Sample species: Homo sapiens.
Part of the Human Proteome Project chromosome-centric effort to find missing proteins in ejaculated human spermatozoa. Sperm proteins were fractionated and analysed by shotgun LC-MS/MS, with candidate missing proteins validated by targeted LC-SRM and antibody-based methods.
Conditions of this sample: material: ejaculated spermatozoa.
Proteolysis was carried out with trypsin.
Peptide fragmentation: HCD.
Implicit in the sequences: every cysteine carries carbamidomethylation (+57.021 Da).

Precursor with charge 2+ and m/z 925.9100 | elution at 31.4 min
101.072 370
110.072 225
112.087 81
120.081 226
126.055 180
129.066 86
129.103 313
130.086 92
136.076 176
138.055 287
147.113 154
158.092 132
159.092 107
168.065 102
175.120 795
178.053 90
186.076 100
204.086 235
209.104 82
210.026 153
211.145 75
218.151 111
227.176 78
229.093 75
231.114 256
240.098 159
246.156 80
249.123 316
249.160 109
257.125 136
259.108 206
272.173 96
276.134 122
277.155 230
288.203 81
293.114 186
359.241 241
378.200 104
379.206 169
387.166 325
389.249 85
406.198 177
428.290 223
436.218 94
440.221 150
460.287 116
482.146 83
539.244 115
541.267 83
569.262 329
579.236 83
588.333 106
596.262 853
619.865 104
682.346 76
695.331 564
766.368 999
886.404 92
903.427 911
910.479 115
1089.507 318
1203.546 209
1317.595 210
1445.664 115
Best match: EFQQNNWHAVGCGFR selected as M+1
ID confidence: 0.85
Alternatives: other [0.15]
Source protein: Methionine adenosyltransferase 2 subunit beta (MAT2B, Q9NZL9); Protein positions: 47-61; Neutral mass: 1849.805 Da (M+1 peak); Order taken from the database: E1-Q3, G13-F14
Explained peaks:
101.072 370 immonium Q
110.072 225 immonium H
112.087 81 immonium R-NH3
120.081 226 immonium F
126.055 180 ?
129.066 86 ?
129.103 313 ?
130.086 92 ?
136.076 176 ?
138.055 287 ?
147.113 154 ?
158.092 132 y1-NH3
159.092 107 immonium W
168.065 102 ?
175.120 795 y1
178.053 90 ?
186.076 100 ?
204.086 235 ?
209.104 82 internal HA
210.026 153 ?
211.145 75 ?
218.151 111 ?
227.176 78 ?
229.093 75 internal NN
231.114 256 ?
240.098 159 ?
246.156 80 ?
249.123 316 a2
249.160 109 ?
257.125 136 internal QQ
259.108 206 b2-H2O
272.173 96 ?
276.134 122 internal FQ
277.155 230 ?
288.203 81 ?
293.114 186 ?
359.241 241 ?
378.200 104 ?
379.206 169 y3
387.166 325 b3-H2O
389.249 85 ?
406.198 177 ?
428.290 223 ?
436.218 94 ?
440.221 150 ?
460.287 116 ?
482.146 83 ?
539.244 115 y4
541.267 83 ?
569.262 329 ?
579.236 83 y5-NH3
588.333 106 ?
596.262 853 y5
619.865 104 ?
682.346 76 ?
695.331 564 y6
766.368 999 y7
886.404 92 y8-NH3
903.427 911 y8
910.479 115 ?
1089.507 318 y9
1203.546 209 y10
1317.595 210 y11
1445.664 115 y12